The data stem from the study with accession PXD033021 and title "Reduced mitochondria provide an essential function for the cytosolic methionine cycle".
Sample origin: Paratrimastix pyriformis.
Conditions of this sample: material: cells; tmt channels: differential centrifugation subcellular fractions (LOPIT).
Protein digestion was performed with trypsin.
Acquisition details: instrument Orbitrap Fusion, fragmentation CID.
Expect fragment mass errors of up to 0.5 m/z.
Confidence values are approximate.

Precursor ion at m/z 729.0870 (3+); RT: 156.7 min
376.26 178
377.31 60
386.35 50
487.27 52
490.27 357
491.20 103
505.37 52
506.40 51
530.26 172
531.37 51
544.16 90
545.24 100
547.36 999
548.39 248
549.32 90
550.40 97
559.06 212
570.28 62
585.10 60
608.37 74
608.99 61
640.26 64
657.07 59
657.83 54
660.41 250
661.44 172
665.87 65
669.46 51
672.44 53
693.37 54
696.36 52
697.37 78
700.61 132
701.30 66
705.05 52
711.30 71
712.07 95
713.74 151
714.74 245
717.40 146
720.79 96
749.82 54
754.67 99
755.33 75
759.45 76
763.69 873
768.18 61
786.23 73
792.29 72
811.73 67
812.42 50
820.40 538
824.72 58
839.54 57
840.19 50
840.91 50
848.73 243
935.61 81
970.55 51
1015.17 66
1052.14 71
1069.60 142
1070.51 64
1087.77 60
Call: LLNDESIANVPFLVLGNK[TMT6plex]
Confidence in the match: 99%
Modifications: a TMT 6/10/11-plex tag on K18
Formula: C97[13C]4H166N23[15N]O29
Calculated mass: 2184.2357 Da
Precursor mass error: +1.6 ppm
Intensity explained: 61%
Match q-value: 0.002
Peak assignments:
| m/z | ion |
|---|---|
| 376.26 | y1+ |
| 377.31 | y1+ 13C |
| 490.27 | y2+ |
| 491.20 | y2+ 13C |
| 530.26 | y3-NH3+ |
| 531.37 | y3-NH3+ 13C |
| 547.36 | y3+ |
| 548.39 | y3+ 13C |
| 559.06 | y8++ |
| 608.37 | y9++ |
| 660.41 | y4+ |
| 672.44 | b6+ |
| 713.74 | b13++ |
| 754.67 | b14-H2O++ |
| 759.45 | y5+ |
| 763.69 | b14++ |
| 820.40 | b15++ |
| 848.73 | b16++ |
| 970.55 | b9+ |
| 1069.60 | b10+ |
| 1070.51 | b10+ 13C |